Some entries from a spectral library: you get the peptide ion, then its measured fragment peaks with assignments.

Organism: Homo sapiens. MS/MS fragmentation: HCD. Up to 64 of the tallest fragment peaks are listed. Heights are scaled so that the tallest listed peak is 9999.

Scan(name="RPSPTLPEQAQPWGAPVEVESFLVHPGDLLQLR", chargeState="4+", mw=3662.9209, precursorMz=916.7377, x=np.array([1623.882,1549.765,1548.784,1494.841,1260.754,1230.660,1230.167,1205.627,1182.120,1181.635,1177.630,1147.666,1137.588,1088.591,1077.572,1060.074,1048.588,1024.564,1006.534,927.011,926.490,911.530,901.465,878.473,861.976,820.772,820.437,773.389,748.425,652.378,642.430,625.381,624.386,608.356,554.260,539.290,530.281,503.765,452.190,448.253,443.225,426.196,425.239,412.197,384.204,355.161,341.160,326.172,310.150,284.140,256.145,244.129,227.103,199.108,197.129,175.119,169.133,159.092,138.055,136.076,125.071,120.081,110.072,101.071]), intensity=np.array([815,757,742,967,1135,6020,3405,6293,911,803,2092,1963,640,2025,2445,767,5317,4792,1454,914,701,8485,609,2763,686,1288,685,540,589,9999,2082,699,2134,814,1947,2651,641,1278,593,638,570,1014,938,2680,982,3615,2842,1394,555,2261,2108,861,1946,763,770,1021,1376,721,588,1102,1120,620,1186,1930]), annotation=["y14","","","y13","y11","y22²⁺ 13C","y22²⁺","b11","","y21²⁺","a11","y10","y31³⁺","y20²⁺","b10","y19²⁺","y9","y18²⁺","b9","","y16²⁺","y8","","b8","y15²⁺","y22³⁺ 13C","y22³⁺","b14²⁺","","b6","y5","","a6","","int. PEQAQ","b5","b10-H2O²⁺","b9²⁺","","","","int. PEQA","int. PVEV","int. QPW","","int. PEQ","int. PWG","int. PVE","","int. PW","int. PW-CO","","int. PE","int. PT","int. PV","y1","int. PV-CO","imm. W","","","","imm. F","imm. H","imm. Q"])
Confidence in the match: very strong, 99%

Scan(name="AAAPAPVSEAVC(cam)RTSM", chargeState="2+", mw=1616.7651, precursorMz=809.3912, x=np.array([1405.647,1404.651,1356.607,1307.600,1238.558,1236.572,1163.614,1139.516,1135.588,1040.452,953.419,824.374,753.336,738.852,738.349,702.835,654.810,654.277,618.790,592.240,583.309,567.114,521.207,512.514,500.744,494.234,472.169,453.344,435.333,392.165,382.207,365.218,354.212,311.172,283.176,268.129,266.150,244.166,242.150,240.134,237.090,214.118,206.524,201.088,197.129,186.124,169.133,169.097,147.113,146.650,143.081,141.103,133.086,131.026,129.102,120.081,115.087,112.075]), intensity=np.array([1955,1724,561,774,2096,9803,892,752,530,4595,601,1958,569,2646,2646,7203,654,2072,9999,735,565,480,997,453,567,525,543,7981,2685,842,995,2357,735,2280,637,520,552,1982,562,3349,471,813,395,606,1870,633,1680,5818,1646,399,2706,3035,573,412,703,700,1491,401]), annotation=["y13 13C","y13","","y12","","y11","","y10","","y9","y8","y7","y6","y14²⁺ 13C","y14²⁺","y13²⁺","","y5","y11²⁺","","int. PVSEAV","","","","","y4","","","","","b5","int. PAPV","a5","b4","a4","","int. PAP","","","int. AAP","y2","b3","","int. EA","int. PV","a3","int. PV-CO","int. AP","","","b2","int. AP-CO","","","","","a2",""])
Confidence in the match: very strong, 99%